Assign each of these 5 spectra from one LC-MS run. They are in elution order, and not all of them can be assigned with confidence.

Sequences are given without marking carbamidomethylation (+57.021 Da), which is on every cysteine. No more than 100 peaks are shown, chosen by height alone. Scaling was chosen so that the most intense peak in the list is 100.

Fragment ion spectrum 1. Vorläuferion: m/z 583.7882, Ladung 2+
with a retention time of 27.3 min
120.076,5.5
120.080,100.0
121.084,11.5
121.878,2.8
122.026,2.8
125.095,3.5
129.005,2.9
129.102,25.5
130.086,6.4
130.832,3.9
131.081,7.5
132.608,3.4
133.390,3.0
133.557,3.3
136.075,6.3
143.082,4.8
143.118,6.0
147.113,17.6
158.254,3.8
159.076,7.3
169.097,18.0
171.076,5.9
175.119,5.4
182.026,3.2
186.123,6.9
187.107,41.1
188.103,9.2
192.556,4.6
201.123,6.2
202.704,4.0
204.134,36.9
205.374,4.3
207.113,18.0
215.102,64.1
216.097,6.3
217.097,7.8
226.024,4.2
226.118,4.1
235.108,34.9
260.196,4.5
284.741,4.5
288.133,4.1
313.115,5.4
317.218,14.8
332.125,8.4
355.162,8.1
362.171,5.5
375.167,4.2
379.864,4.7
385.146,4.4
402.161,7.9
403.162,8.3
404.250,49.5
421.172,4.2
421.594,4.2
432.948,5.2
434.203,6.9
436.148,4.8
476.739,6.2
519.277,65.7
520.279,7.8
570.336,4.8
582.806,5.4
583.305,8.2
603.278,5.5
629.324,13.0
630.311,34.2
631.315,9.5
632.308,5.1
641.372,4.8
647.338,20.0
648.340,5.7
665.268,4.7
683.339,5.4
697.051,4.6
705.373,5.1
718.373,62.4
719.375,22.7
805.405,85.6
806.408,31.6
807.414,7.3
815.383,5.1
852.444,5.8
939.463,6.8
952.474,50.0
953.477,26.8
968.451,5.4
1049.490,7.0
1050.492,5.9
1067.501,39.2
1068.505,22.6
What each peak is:
Imm-F 120.080
Imm-F M+1 121.084
y1-H2O 129.102
y1-NH3 130.086
internal SA-CO 131.081
y1 147.113
internal SA 159.076
y2-H2O 186.123
a2 187.107
internal SI 201.123
y2 204.134
internal FS-CO 207.113
b2 215.102
internal FS-H2O 217.097
internal FS 235.108
y3 317.218
b3 362.171
internal SAQN[+0.9840] 402.161
y4 404.250
internal DFSA 421.172
internal FSAQ 434.203
y9(2+) 476.739
y5 519.277
y5 M+1 520.279
y6-H2O 629.324
y6-NH3 630.311
y6-NH3 M+1 631.315
y6 647.338
y6 M+1 648.340
y7 718.373
y7 M+1 719.375
y8 805.405
y8 M+1 806.408
y8 M+2 807.414
y9 952.474
y9 M+1 953.477
y10-H2O 1049.490
y10-H2O M+1 1050.492
y10 1067.501
y10 M+1 1068.505
What it could be:
1. VDFSAQN[+0.9840]SIGK: 0.99
Monoisotopic mass: 1165.5615 Da; Share of listed intensity explained: 79%; Cleavages seen: 10 of 10

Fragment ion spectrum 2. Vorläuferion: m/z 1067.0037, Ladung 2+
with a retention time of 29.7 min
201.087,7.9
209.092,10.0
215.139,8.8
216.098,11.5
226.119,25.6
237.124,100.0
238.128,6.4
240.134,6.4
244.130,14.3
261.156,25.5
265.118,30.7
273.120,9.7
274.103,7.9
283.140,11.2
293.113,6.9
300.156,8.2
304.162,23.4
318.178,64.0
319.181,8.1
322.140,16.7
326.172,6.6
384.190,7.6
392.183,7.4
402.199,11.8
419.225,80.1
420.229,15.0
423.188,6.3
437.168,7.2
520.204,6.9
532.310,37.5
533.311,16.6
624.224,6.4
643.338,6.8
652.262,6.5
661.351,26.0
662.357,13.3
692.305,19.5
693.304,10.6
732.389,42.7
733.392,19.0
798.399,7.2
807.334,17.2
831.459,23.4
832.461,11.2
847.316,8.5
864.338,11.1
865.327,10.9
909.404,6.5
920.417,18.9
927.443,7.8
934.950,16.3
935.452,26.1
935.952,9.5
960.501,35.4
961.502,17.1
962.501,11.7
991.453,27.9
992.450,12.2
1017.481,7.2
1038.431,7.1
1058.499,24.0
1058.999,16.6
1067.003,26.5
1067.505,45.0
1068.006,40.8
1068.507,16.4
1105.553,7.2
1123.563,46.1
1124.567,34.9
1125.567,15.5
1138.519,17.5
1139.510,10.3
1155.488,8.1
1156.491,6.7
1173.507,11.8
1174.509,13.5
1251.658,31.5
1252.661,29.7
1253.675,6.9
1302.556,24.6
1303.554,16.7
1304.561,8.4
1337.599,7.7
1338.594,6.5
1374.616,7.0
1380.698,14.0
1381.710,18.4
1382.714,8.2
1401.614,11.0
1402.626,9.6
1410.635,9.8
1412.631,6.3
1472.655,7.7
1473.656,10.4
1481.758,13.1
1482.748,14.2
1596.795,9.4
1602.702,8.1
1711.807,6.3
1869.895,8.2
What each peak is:
internal AE 201.087
internal LT 215.139
internal NT 216.098
a2 237.124
a2 M+1 238.128
y2-NH3 244.130
y2 261.156
b2 265.118
internal TGN 273.120
internal GTN[+0.9840] 274.103
internal YE 293.113
internal EVA 300.156
y3 318.178
y3 M+1 319.181
b3 322.140
internal YEV 392.183
y4-NH3 402.199
y4 419.225
y4 M+1 420.229
b4 423.188
internal YGTN[+0.9840] 437.168
b5-H2O 520.204
y5 532.310
y5 M+1 533.311
y6-H2O 643.338
b6 652.262
y6 661.351
y6 M+1 662.357
b12-H2O(2+) 692.305
y7 732.389
y7 M+1 733.392
y14(2+) 798.399
y8 831.459
y8 M+1 832.461
b8-H2O 864.338
b8-NH3 865.327
y17(2+) 934.950
y17(2+) M+1 935.452
y17(2+) M+2 935.952
y9 960.501
y9 M+1 961.502
y9 M+2 962.501
prec-NH3(2+) 1058.499
prec-NH3(2+) M+1 1058.999
prec(2+) 1067.003
prec(2+) M+1 1067.505
prec(2+) M+2 1068.006
prec(2+) M+3 1068.507
y10-H2O 1105.553
y10 1123.563
y10 M+1 1124.567
y10 M+2 1125.567
b10-H2O 1155.488
b10-H2O M+1 1156.491
b10 1173.507
b10 M+1 1174.509
y11 1251.658
y11 M+1 1252.661
b11 1302.556
b11 M+1 1303.554
b11 M+2 1304.561
y12 1380.698
y12 M+1 1381.710
y12 M+2 1382.714
b12 1401.614
b12 M+1 1402.626
b13 1472.655
b13 M+1 1473.656
y13 1481.758
y13 M+1 1482.748
What it could be:
1. TYGTN[+0.9840]NTEKYEVAELTGNK: 0.99
Monoisotopic mass: 2131.9910 Da; Share of listed intensity explained: 81%; Cleavages seen: 16 of 18

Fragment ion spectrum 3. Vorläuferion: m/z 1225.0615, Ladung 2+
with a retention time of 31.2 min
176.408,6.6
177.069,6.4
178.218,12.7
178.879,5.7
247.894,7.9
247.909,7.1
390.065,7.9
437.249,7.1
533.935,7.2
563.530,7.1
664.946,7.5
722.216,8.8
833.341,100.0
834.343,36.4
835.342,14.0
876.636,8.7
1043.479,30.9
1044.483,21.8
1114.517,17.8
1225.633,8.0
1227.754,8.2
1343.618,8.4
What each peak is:
y7 833.341
y7 M+1 834.343
y7 M+2 835.342
y9 1043.479
y9 M+1 1044.483
y10 1114.517
y12 1343.618
What it could be:
1. MAITAASDTNQTQAPIPPCGSCR selected as M+2: 0.60

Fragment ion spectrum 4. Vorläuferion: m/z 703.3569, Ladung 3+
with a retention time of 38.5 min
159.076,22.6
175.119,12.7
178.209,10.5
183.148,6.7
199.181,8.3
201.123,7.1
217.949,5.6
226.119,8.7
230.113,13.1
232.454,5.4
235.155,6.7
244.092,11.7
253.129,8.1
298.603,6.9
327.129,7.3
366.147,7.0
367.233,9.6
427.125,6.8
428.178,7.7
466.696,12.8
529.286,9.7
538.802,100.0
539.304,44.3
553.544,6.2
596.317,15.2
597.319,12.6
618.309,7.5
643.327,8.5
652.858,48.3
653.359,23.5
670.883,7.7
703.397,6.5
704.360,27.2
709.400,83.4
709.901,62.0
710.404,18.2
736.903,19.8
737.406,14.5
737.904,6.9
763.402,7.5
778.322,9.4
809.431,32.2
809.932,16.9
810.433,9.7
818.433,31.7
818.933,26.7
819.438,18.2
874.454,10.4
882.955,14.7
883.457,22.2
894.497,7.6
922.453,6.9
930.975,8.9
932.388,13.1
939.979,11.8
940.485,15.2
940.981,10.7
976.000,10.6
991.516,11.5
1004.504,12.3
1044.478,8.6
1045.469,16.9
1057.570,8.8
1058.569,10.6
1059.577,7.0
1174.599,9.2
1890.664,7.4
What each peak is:
b2 159.076
y1 175.119
b3 230.113
internal NE 244.092
b4-NH3 327.129
y4-NH3 529.286
y9(2+) 538.802
y9(2+) M+1 539.304
y10(2+) 596.317
y5-NH3 643.327
y11(2+) 652.858
y11(2+) M+1 653.359
y12(2+) 709.400
y12(2+) M+1 709.901
y12(2+) M+2 710.404
y13-H2O(2+) 809.431
y13-H2O(2+) M+1 809.932
y13-H2O(2+) M+2 810.433
y13(2+) 818.433
y13(2+) M+1 818.933
y13(2+) M+2 819.438
y14(2+) 882.955
y14(2+) M+1 883.457
y15-H2O(2+) 930.975
y15(2+) 939.979
y15(2+) M+1 940.485
y15(2+) M+2 940.981
y10-NH3 1174.599
What it could be:
1. TGANEW[+31.9898]LIDGFLVNTNRR: 0.90
Monoisotopic mass: 2107.0447 Da; Share of listed intensity explained: 65%; Cleavages seen: 9 of 17

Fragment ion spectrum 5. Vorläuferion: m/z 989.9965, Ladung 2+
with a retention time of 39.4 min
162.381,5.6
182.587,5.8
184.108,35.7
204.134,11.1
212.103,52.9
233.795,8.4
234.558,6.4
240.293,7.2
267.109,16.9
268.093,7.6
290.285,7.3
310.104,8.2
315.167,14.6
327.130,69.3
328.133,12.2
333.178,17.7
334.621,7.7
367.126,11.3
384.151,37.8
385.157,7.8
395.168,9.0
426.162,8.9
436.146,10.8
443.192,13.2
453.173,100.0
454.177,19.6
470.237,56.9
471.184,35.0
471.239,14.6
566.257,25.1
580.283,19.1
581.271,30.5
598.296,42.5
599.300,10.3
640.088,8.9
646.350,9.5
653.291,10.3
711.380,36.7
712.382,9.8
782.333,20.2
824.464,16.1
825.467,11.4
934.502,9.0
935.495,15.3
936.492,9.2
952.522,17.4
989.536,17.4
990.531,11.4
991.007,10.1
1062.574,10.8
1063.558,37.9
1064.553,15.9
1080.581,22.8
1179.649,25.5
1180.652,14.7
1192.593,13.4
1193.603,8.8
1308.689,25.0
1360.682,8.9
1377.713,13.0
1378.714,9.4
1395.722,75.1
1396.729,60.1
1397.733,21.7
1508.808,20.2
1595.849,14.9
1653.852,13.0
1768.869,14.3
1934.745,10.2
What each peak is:
a2 184.108
y2 204.134
b2 212.103
internal HE 267.109
b3-NH3 310.104
y3-H2O 315.167
b3 327.130
b3 M+1 328.133
y3 333.178
b4-NH3 367.126
b4 384.151
b4 M+1 385.157
internal QHE 395.168
a5 443.192
b5-H2O 453.173
b5-H2O M+1 454.177
y4 470.237
b5 471.184
y4 M+1 471.239
b6-H2O 566.257
y5-H2O 580.283
y5-NH3 581.271
y5 598.296
y5 M+1 599.300
b7-H2O 653.291
y6 711.380
y6 M+1 712.382
b8-H2O 782.333
y7 824.464
y7 M+1 825.467
y8-NH3 935.495
y8-NH3 M+1 936.492
y8 952.522
y9-H2O 1062.574
y9-NH3 1063.558
y9-NH3 M+1 1064.553
y9 1080.581
y10 1179.649
y10 M+1 1180.652
y11 1308.689
y12-H2O 1377.713
y12-H2O M+1 1378.714
y12 1395.722
y12 M+1 1396.729
y12 M+2 1397.733
y13 1508.808
y14 1595.849
What it could be:
1. [+26.0157]-NADGSISEVQQLIQHEGK: 0.90
Monoisotopic mass: 1977.9756 Da; Share of listed intensity explained: 85%; Cleavages seen: 15 of 17

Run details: The sample was prepared from Flavobacterium johnsoniae UW101. Recorded for this sample: strain: UW101; extract: SDS-PAGE gel bands, trypsin digest. Protease for the digest: trypsin. Spectra were acquired on Orbitrap Fusion Lumos.